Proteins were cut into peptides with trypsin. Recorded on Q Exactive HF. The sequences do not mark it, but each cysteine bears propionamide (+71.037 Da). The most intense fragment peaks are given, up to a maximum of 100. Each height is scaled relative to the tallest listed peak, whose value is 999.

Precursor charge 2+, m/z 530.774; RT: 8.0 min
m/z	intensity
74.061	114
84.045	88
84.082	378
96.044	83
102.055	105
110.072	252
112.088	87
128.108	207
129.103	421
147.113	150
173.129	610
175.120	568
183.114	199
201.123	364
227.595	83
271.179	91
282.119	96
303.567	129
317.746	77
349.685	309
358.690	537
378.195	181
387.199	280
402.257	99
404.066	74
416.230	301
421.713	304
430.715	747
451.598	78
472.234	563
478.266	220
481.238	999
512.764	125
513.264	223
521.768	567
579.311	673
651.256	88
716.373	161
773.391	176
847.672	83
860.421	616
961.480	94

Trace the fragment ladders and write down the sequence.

The 2+ precursor ion, m/z 530.774, has neutral mass 1059.533 Da.

With water plus a proton (19.018) as the starting point, the y ladder from the C-terminus reads:
y1 175.120: +156.102 = R
y ion 478.266: +303.146 = possibly M(+15.99) + R
y ion 579.311: +101.045 = T
y ion 716.373: +137.062 = H
y ion 773.391: +57.018 = G
y ion 860.421: +87.030 = S
y ion 961.480: +101.059 = T
From the last y ion up to MH+: 99.06 = V

Partial sequence: VTSGHT{303.146}R.

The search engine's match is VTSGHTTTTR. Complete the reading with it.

303.146: TTT, 303.143 by calculation
Calculated mass 1059.531 Da; observed 1059.533 Da.

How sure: almost certain
Interpreted peaks: 175.120 is y1, 478.266 is y4, 579.311 is y5, 716.373 is y6, 358.690 is y6²⁺, 773.391 is y7, 387.199 is y7²⁺, 860.421 is y8, 430.715 is y8²⁺, 961.480 is y9, 481.238 is y9²⁺, 201.123 is b2, 349.685 is y6-H2O²⁺, 378.195 is y7-H2O²⁺, 421.713 is y8-H2O²⁺, 472.234 is y9-H2O²⁺, 183.114 is b2-H2O, 173.129 is a2, 521.768 is parent-H2O²⁺, 282.119 is SGH internal, 74.061 is imm. T, 110.072 is imm. H, 112.088 is imm. R-NH3